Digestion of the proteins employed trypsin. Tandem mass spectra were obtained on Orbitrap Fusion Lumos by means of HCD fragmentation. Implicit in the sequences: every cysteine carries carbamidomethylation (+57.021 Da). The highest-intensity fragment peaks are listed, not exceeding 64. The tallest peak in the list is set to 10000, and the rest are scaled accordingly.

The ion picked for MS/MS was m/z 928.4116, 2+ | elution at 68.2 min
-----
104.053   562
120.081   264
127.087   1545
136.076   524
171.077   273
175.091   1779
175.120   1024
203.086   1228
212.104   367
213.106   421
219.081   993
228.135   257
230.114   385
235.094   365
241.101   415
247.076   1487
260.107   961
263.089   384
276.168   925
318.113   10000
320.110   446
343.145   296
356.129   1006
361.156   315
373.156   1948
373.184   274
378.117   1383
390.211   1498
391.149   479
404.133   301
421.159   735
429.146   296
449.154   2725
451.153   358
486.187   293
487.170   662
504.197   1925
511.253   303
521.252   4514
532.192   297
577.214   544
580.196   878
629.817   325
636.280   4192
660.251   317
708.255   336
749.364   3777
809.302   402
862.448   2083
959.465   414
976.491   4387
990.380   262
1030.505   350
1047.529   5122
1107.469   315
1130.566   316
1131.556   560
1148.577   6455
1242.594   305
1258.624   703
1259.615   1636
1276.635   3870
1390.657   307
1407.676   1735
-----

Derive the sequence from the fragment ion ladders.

Neutral mass 1854.809 Da (precursor m/z 928.4116, 2+).

y ions read from the C-terminal end; the starting point is water plus a proton (19.018):
y1 175.120: +156.102 = R
y2 276.168: +101.048 = T
y3 390.211: +114.043 = N
y4 521.252: +131.041 = M
y5 636.280: +115.028 = D
y6 749.364: +113.084 = L/I
y7 862.448: +113.084 = L/I
y8 976.491: +114.043 = N
y9 1047.529: +71.038 = A
y10 1148.577: +101.048 = T
y11 1276.635: +128.058 = Q
y12 1407.676: +131.041 = M
Step from the last y ion to MH+: 448.14 = a gap that this step does not resolve

b series, N-terminal residue first, counted from a proton (1.007):
b2 203.086: +202.079 = a gap that fits A + M, or D + S, or T + T (order open)
b3 318.113: +115.027 = D
b4 449.154: +131.041 = M
b5 580.196: +131.042 = M
b6 708.255: +128.059 = Q
b7 809.302: +101.047 = T
b? 1107.469: +298.167 = a gap that this step does not resolve

Partial sequence: <gap 202.079>DMMQTANLLDMNTR. L = Leu or Ile.

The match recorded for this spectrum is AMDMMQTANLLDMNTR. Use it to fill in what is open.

202.079 Da is AM, whose residues add up to 202.078.
Peptide mass: 1854.810 Da (calculated).

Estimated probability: 99%
Peak labels: 104.053 = immonium M | 175.091 = a2 | 175.120 = y1 | 203.086 = b2 | 212.104 = QT-18 internal | 219.081 = MD-28 internal | 228.135 = NL internal | 230.114 = QT internal | 235.094 = MM-28 internal | 247.076 = MD internal | 260.107 = MQ internal | 263.089 = MM internal | 276.168 = y2 | 318.113 = b3 | 343.145 = MQT-18 internal | 361.156 = MQT internal | 373.184 = y3-17 | 378.117 = MDM internal | 390.211 = y3 | 391.149 = MMQ internal | 421.159 = a4 | 449.154 = b4 | 521.252 = y4 | 580.196 = b5 | 629.817 = y11-18^2+ | 636.280 = y5 | 708.255 = b6 | 749.364 = y6 | 809.302 = b7 | 862.448 = y7 | 959.465 = y8-17 | 976.491 = y8 | 1030.505 = y9-17 | 1047.529 = y9 | 1107.469 = b10 | 1130.566 = y10-18 | 1131.556 = y10-17 | 1148.577 = y10 | 1258.624 = y11-18 | 1259.615 = y11-17 | 1276.635 = y11 | 1390.657 = y12-17 | 1407.676 = y12